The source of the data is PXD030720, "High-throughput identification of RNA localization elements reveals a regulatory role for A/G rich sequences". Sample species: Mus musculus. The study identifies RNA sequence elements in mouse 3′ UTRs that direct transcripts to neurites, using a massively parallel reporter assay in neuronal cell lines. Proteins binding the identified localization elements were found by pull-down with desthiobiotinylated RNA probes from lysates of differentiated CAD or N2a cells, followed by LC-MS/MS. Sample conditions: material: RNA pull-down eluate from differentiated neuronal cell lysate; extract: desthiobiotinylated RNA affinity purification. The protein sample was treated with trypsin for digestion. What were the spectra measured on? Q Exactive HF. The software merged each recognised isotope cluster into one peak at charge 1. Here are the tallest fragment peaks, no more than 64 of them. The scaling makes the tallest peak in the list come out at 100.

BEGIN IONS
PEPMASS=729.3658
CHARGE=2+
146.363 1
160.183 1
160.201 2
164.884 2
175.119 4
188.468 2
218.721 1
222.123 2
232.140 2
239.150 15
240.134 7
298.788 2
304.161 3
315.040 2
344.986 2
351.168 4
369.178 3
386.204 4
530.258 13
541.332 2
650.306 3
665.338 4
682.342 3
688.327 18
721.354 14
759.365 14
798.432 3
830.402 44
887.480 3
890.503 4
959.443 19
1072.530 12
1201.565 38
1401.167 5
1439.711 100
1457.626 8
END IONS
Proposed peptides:
1. QKELEAASAPEER (very high, 99%)
Mods: none
Calculated mass: 1456.7158 Da
Precursor error: +0.9 ppm
Protein match: Eukaryotic translation initiation factor 4 gamma 3 (Eif4g3, Q80XI3)
Species: Mus musculus
Order not fixed by the main ion series: S8-A9, P10-E11
Annotation: 830.402: y8, 1201.565: y11, 959.443: y9, 688.327: y6, 239.150: b2-18, 759.365: y7, 530.258: y4, 1072.530: y10, 240.134: b2-17, 175.119: y1, 386.204: b3, 665.338: y12^2, 304.161: y2, 369.178: b3-17, 682.342: b6-17